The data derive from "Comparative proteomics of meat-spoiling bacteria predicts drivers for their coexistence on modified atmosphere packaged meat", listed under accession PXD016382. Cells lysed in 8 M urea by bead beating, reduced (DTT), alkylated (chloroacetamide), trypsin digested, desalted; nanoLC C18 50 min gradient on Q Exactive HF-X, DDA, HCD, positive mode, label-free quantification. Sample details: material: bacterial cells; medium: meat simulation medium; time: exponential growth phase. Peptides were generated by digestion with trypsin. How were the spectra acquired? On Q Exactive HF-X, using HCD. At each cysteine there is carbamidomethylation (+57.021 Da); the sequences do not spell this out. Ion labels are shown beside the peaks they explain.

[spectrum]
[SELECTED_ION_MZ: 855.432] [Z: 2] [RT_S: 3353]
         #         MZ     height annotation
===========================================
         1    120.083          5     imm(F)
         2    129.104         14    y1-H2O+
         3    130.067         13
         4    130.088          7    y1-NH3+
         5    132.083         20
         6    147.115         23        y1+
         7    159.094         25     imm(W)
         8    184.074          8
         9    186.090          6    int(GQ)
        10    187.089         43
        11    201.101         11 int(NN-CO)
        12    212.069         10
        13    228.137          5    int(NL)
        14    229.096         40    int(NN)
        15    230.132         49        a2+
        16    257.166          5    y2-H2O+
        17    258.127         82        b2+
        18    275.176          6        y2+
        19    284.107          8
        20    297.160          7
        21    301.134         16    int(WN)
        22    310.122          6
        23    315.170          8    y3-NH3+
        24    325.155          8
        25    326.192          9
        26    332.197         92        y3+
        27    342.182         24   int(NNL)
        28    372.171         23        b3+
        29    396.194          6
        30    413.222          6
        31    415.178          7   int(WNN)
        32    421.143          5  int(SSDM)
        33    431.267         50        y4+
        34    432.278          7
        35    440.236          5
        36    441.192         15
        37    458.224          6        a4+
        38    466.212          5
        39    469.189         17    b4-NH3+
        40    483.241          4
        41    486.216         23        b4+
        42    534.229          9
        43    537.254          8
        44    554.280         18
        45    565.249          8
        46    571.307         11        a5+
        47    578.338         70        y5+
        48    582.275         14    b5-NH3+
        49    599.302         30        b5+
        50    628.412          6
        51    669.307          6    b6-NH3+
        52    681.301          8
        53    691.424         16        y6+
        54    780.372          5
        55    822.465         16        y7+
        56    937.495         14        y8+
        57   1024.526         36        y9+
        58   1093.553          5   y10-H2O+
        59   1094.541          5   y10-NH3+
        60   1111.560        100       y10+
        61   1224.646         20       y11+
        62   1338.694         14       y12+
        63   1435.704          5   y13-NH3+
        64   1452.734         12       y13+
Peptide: AWNNLSSDMIFVGQK
Certainty: 0.99
Mods: none
Chemical formula: C76H116N20O23S
Calculated monoisotopic mass: 1708.8243 Da
Observed mass: 1708.849 Da
Order not shown by the fragments: A1-W2